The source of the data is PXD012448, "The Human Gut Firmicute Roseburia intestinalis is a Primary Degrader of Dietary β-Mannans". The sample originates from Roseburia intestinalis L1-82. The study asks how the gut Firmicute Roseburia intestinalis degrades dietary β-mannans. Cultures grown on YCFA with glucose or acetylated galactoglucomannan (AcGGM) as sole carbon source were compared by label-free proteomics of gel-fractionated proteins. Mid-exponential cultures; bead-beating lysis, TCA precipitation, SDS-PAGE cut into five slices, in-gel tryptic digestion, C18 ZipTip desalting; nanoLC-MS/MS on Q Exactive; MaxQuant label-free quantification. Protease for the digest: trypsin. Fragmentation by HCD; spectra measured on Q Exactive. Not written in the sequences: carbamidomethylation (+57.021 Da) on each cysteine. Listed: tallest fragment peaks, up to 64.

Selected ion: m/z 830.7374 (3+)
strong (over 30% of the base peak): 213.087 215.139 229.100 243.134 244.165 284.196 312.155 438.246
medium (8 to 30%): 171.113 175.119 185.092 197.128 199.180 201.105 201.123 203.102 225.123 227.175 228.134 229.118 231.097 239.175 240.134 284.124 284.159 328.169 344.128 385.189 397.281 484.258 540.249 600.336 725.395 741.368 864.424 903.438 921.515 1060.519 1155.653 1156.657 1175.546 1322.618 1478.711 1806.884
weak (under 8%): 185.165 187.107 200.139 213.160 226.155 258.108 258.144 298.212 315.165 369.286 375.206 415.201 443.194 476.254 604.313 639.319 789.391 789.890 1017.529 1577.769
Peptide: ELMPDVPMVGVFDTAFHQTMPK, near certain
Modified residues: none | Formula: C112H172N26O32S3 | Mass error: +4.4 ppm | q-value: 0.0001 | Taxon: Roseburia intestinalis | Order taken from the database: E1-L2, M3-V6, P7-M8, G10-V11, T14-F16, P21-K22
Fragment matches:
244.165	y2
375.206	y3
476.254	y4
604.313	y5
741.368	y6
1060.519	y9
1175.546	y10
1322.618	y11
1478.711	y13
1577.769	y14
789.391	y14++
903.438	y16++
243.134	b2
226.155	y2-H2O
225.123	b2-H2O
215.139	a2
312.155	int PDV
328.169	int VPM
344.128	int MPD
385.189	int PMVG
443.194	int MPDV
484.258	int PMVGV
540.249	int PDVPM
639.319	int PDVPMV
789.890	y14++ iso1